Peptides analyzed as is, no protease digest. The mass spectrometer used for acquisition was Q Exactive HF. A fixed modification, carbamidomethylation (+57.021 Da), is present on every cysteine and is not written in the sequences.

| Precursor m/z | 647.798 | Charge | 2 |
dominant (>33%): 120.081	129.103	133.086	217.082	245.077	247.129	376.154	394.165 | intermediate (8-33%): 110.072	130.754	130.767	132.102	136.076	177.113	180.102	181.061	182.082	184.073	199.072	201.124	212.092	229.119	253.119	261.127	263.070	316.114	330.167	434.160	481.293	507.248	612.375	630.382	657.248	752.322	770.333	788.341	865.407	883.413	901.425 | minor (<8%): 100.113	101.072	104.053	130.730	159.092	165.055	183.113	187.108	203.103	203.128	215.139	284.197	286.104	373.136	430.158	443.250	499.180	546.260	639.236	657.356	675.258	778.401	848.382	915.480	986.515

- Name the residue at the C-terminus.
  L/I, leucine or isoleucine.

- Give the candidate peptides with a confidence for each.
  DEAGGSTGLLM[Oxidation]DL 99%

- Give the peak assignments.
  245.077 is b2, 217.082 is a2, 394.165 is y3, 247.129 is y2, 376.154 is y3-H2O, 261.127 is internal LM[Oxidation], 507.248 is y4, 263.070 is internal M[Oxidation]D, 132.102 is y1, 316.114 is b3, 770.333 is b9-H2O, 788.341 is b9, 229.119 is y2-H2O, 657.248 is b8-H2O, 883.413 is b10-H2O, 330.167 is y3-CH4SO, 901.425 is b10, 675.258 is b8, 778.401 is y7, 104.053 is M immonium, 986.515 is y11-CH4SO, 915.480 is y10-CH4SO, 284.197 is internal GLL, 430.158 is b5, 443.250 is y4-CH4SO, 499.180 is b6-H2O, 373.136 is b4

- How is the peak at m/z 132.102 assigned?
  Peak at m/z 132.102, assigned y1: the last residue (L), charge 1+.

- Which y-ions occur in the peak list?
  y1, y2, y3, y4 and y7.